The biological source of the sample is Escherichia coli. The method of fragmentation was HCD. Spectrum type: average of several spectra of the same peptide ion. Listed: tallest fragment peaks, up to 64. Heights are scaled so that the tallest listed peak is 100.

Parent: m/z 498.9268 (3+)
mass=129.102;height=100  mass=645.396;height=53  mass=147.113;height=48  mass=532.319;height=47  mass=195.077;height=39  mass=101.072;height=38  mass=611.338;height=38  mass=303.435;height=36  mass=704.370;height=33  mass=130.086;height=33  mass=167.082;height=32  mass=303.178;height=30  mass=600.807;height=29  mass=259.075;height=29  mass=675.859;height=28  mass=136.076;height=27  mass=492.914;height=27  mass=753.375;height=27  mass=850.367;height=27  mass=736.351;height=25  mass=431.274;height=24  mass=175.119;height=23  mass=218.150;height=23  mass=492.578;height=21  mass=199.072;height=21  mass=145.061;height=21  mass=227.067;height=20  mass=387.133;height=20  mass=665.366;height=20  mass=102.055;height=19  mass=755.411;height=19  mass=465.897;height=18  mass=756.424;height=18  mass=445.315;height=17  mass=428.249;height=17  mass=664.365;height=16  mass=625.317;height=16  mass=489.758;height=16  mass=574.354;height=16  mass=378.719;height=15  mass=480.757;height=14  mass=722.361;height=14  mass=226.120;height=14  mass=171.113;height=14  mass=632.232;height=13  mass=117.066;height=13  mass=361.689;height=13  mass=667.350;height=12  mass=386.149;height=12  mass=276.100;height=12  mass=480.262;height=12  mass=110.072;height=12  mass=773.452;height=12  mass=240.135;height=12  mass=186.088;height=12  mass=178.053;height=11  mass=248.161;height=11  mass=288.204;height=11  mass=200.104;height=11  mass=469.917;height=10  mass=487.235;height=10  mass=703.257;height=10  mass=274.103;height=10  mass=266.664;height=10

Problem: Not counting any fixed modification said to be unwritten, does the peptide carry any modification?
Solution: No, none to report.

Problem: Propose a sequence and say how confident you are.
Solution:
1. SGEYREQITKGAR	very high

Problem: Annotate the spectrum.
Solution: y(1) = 175.119 | y(3) = 303.178 | y(4) = 431.274 | y(5) = 532.319 | y(5)^2+ = 266.664 | y(6) = 645.396 | y(10)^2+ = 611.338 | y(11)^2+ = 675.859 | y(12)^2+ = 704.370 | y(12)^3+ = 469.917 | b(2) = 145.061 | b(3) = 274.103 | b(7) = 850.367 | b(11)^2+ = 625.317 | y(7)-NH3^2+ = 378.719 | y(11)-NH3^2+ = 667.350 | a(2) = 117.066 | imm Q = 101.072 | imm E = 102.055 | imm Y = 136.076